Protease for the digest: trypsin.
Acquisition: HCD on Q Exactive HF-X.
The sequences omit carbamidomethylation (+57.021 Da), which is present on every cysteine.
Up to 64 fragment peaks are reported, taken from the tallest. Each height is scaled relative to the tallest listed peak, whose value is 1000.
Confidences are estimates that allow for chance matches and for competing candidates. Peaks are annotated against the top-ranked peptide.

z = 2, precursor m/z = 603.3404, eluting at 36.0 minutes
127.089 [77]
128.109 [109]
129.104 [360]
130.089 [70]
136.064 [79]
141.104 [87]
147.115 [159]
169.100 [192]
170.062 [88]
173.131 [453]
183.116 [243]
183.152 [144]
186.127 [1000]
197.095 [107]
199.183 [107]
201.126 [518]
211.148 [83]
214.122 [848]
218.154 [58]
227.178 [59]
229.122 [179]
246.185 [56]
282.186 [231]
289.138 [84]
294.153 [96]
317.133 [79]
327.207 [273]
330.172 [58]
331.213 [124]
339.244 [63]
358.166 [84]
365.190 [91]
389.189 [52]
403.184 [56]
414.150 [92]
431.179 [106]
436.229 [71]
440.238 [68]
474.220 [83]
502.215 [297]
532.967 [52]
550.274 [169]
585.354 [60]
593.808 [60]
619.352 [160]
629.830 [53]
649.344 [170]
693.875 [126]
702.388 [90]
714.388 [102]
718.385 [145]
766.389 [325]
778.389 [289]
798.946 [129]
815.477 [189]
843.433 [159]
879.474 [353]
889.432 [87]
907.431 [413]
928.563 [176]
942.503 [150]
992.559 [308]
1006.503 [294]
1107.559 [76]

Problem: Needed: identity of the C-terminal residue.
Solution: Lysine, K.

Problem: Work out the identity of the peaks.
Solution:
147.115: y1
218.154: y2
619.352: y6
766.389: y7
879.474: y8
440.238: y8++
992.559: y9
214.122: b2
327.207: b3
129.104: y1-H2O
130.089: y1-NH3
201.126: y2-NH3
702.388: y7-CH4SO
815.477: y8-CH4SO
928.563: y9-CH4SO
197.095: b2-NH3
186.127: a2

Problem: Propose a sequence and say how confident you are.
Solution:
- NVIIM(+15.99)SSQVAK [0.99]
Likely also present: VTVEEVNAAM(+15.99)K [z=2] - y2 294.153, y3 365.190, y4 436.229, y5 550.274, y6 649.344, y7 778.389, y8 907.431, y9 1006.503, y10 1107.559